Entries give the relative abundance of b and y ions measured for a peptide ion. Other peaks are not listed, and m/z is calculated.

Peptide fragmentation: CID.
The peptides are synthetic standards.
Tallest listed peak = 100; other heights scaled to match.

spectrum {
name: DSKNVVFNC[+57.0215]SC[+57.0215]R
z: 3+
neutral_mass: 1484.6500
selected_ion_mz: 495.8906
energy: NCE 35
[422.165, 100] (y6++)
[422.182, 100] (y3+)
[643.341, 48] (b6+)
[322.174, 32] (b6++)
[843.324, 31] (y6+)
[544.273, 29] (b5+)
[696.255, 23] (y5+)
[532.745, 21] (b9++)
[452.730, 21] (b8++)
[582.212, 21] (y4+)
[348.631, 16] (y5++)
[471.700, 15] (y7++)
[395.708, 13] (b7++)
[790.409, 12] (b7+)
[642.303, 10] (y10++)
[656.276, 5] (b11++)
[331.161, 5] (b3+)
[578.255, 4] (y9++)
[291.610, 4] (y4++)
[335.150, 4] (y2+)
[576.261, 4] (b10++)
[904.452, 3] (b8+)
[685.819, 3] (y11++)
[175.119, 2] (y1+)
[203.066, 2] (b2+)
[272.640, 2] (b5++)
[521.234, 1] (y8++)
[223.106, 1] (b4++)
[166.084, 1] (b3++)
[168.078, 1] (y2++)
}

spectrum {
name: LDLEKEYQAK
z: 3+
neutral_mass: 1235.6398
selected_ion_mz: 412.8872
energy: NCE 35
[562.285, 100] (y9++)
[229.118, 28] (b2+)
[448.230, 11] (y7++)
[383.708, 7] (y6++)
[509.272, 6] (y4+)
[638.314, 4] (y5+)
[504.772, 3] (y8++)
[510.256, 3] (b8++)
[342.202, 2] (b3+)
[766.409, 2] (y6+)
[545.774, 2] (b9++)
[364.695, 2] (b6++)
[346.208, 2] (y3+)
[471.245, 2] (b4+)
[218.150, 2] (y2+)
[147.113, 1] (y1+)
[446.227, 1] (b7++)
[599.340, 1] (b5+)
[319.661, 1] (y5++)
[255.140, 1] (y4++)
[300.174, 1] (b5++)
[728.383, 1] (b6+)
[173.608, 1] (y3++)
[895.452, 1] (y7+)
[891.446, 1] (b7+)
[1019.504, 1] (b8+)
[1008.536, 1] (y8+)
}

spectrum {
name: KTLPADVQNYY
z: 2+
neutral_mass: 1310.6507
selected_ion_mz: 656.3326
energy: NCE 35
[565.796, 100] (b10++)
[969.431, 48] (y8+)
[725.419, 30] (b7+)
[343.234, 27] (b3+)
[967.521, 21] (b9+)
[853.478, 20] (b8+)
[587.246, 19] (y4+)
[511.324, 15] (b5+)
[1130.584, 13] (b10+)
[345.145, 12] (y2+)
[626.351, 12] (b6+)
[459.187, 9] (y3+)
[686.314, 5] (y5+)
[484.264, 5] (b9++)
[801.341, 3] (y6+)
[1082.515, 3] (y9+)
[440.287, 1] (b4+)
[872.378, 1] (y7+)
[230.150, 1] (b2+)
[1183.563, 1] (y10+)
[427.243, 1] (b8++)
[363.213, 1] (b7++)
[182.081, 1] (y1+)
[256.166, 1] (b5++)
}

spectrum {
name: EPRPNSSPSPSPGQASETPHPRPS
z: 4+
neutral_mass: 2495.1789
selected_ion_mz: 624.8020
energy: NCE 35
[576.948, 100] (y17+++)
[772.876, 63] (y15++)
[515.587, 59] (y15+++)
[864.919, 55] (y17++)
[865.416, 55] (b8+)
[680.834, 26] (y13++)
[680.984, 26] (b20+++)
[681.331, 26] (b6+)
[454.225, 20] (y13+++)
[768.363, 13] (b7+)
[476.728, 10] (b9++)
[816.392, 10] (y16++)
[724.350, 7] (y14++)
[952.443, 5] (b19++)
[952.448, 5] (b9+)
[593.315, 5] (y5+)
[605.959, 5] (y18+++)
[568.770, 4] (b11++)
[617.297, 4] (b12++)
[384.685, 3] (b7++)
[594.299, 2] (b5+)
[456.257, 1] (y4+)
[396.212, 1] (y7++)
[1136.533, 1] (b11+)
[504.249, 1] (y9++)
[690.368, 1] (y6+)
[525.254, 1] (b10++)
[539.767, 1] (y10++)
[433.212, 1] (b8++)
[483.236, 1] (y14+++)
[853.392, 1] (b17++)
[345.688, 1] (y6++)
[765.368, 1] (b22+++)
[632.307, 1] (y12++)
[421.874, 1] (y12+++)
[383.204, 1] (b3+)
[757.368, 1] (y22+++)
[480.257, 1] (b4+)
[745.355, 1] (b15++)
[908.435, 1] (y18++)
[297.161, 1] (y5++)
[203.103, 1] (y2+)
[1049.501, 1] (b10+)
[341.169, 1] (b6++)
[709.837, 1] (b14++)
[1008.972, 1] (y20++)
[791.416, 1] (y7+)
[634.970, 1] (y19+++)
[336.502, 1] (y9+++)
[460.733, 1] (y8++)
[230.794, 1] (y6+++)
[1078.528, 1] (y10+)
[1007.490, 1] (y9+)
[227.103, 1] (b2+)
[240.632, 1] (b4++)
[1069.499, 1] (b21++)
[1020.972, 1] (b20++)
[789.719, 1] (y23+++)
[797.719, 1] (b23+++)
[672.984, 1] (y20+++)
[920.458, 1] (y8+)
[360.181, 1] (y10+++)
[1576.735, 1] (b16+)
[180.106, 1] (y3++)
[402.867, 1] (y11+++)
[264.477, 1] (y7+++)
}

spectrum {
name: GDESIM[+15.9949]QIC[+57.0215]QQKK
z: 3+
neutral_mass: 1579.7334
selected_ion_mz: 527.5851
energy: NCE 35
[704.850, 100] (y11++)
[640.328, 84] (y10++)
[540.270, 40] (y8++)
[596.812, 34] (y9++)
[173.056, 12] (b2+)
[502.214, 10] (b5+)
[466.753, 8] (y7++)
[346.181, 6] (y5++)
[302.098, 5] (b3+)
[402.723, 4] (y6++)
[389.130, 4] (b4+)
[691.356, 2] (y5+)
[717.821, 1] (b12++)
[890.392, 1] (b8+)
[777.308, 1] (b7+)
[275.208, 1] (y2+)
[649.250, 1] (b6+)
[266.166, 1] (y4++)
[804.440, 1] (y6+)
[202.137, 1] (y3++)
[932.498, 1] (y7+)
[1079.534, 1] (y8+)
[1050.423, 1] (b9+)
[762.363, 1] (y12++)
[1306.540, 1] (b11+)
}

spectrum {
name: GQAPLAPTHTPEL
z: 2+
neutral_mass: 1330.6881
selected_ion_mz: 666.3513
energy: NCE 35
[538.293, 100] (y10++)
[538.298, 100] (b6+)
[794.404, 56] (y7+)
[1075.578, 47] (y10+)
[573.811, 40] (y11++)
[600.804, 26] (b12++)
[865.441, 17] (y8+)
[974.505, 10] (b10+)
[257.124, 10] (b3+)
[1146.615, 8] (y11+)
[467.261, 6] (b5+)
[358.197, 5] (y3+)
[536.283, 3] (b11++)
[978.525, 3] (y9+)
[635.351, 2] (b7+)
[596.304, 2] (y5+)
[459.245, 1] (y4+)
[873.458, 1] (b9+)
[437.233, 1] (b9++)
[736.399, 1] (b8+)
[697.352, 1] (y6+)
[354.177, 1] (b4+)
[433.224, 1] (y8++)
[1071.558, 1] (b11+)
[489.766, 1] (y9++)
[1200.601, 1] (b12+)
[397.706, 1] (y7++)
[186.087, 1] (b2+)
[637.841, 1] (y12++)
[261.145, 1] (y2+)
}